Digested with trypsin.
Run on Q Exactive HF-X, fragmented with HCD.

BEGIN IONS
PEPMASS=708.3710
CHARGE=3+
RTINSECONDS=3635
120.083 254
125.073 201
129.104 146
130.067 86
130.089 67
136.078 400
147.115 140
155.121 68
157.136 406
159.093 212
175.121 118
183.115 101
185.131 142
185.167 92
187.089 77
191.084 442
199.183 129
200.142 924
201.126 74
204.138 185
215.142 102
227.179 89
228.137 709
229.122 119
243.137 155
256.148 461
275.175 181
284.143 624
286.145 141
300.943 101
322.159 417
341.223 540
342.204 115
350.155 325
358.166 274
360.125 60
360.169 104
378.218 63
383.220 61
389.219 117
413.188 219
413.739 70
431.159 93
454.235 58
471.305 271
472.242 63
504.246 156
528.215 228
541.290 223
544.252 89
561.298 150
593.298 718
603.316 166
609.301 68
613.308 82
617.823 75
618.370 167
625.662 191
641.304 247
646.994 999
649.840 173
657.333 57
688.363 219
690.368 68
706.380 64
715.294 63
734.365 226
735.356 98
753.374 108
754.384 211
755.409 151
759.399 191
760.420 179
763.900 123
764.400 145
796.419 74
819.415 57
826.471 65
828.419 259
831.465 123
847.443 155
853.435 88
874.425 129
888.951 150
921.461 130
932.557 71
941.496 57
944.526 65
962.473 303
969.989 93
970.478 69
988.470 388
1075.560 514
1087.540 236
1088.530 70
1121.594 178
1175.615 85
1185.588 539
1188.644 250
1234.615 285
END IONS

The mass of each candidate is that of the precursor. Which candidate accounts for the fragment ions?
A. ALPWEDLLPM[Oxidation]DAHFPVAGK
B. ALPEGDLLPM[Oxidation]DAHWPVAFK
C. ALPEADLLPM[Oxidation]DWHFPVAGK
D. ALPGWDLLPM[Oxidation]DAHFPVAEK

Best fit: A
The b and y ions that match come to 18 for A, 7 for B, 11 for C and 5 for D.

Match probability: 99%
Labelled peaks: 147.115 y1 | 204.138 y2 | 275.175 y3 | 618.370 y6 | 378.218 y7++ | 826.471 y8 | 413.739 y8++ | 941.496 y9 | 1088.530 y10 | 1185.588 y11 | 593.298 y11++ | 649.840 y12++ | 706.380 y13++ | 763.900 y14++ | 828.419 y15++ | 921.461 y16++ | 969.989 y17++ | 646.994 y17+++ | 185.131 b2 | 753.374 b13++ | 129.104 y1-H2O | 130.089 y1-NH3 | 1121.594 y11-CH4SO | 561.298 y11-CH4SO++ | 796.419 y15-CH4SO++ | 819.415 y15-H2O++ | 157.136 a2 | 228.137 int. VAG | 358.166 int. EDL | 360.125 int. PM[Oxidation]D | 413.188 int. PWE | 431.159 int. WED | 528.215 int. PWED | 544.252 int. WEDL | 641.304 int. PWEDL | 715.294 int. PM[Oxidation]DAHF | 754.384 int. PWEDLL | 120.083 immonium F | 159.093 immonium W | 764.400 y14++ 13C
Likely also present: YWASLGDVFVNDAFGTAHR (3+), giving 175.121 y1 | 350.155 b2 | 383.220 y3 | 541.290 y5 | 688.363 y6 | 759.399 y7 | 874.425 y8 | 988.470 y9 | 1087.540 y10 | 1234.615 y11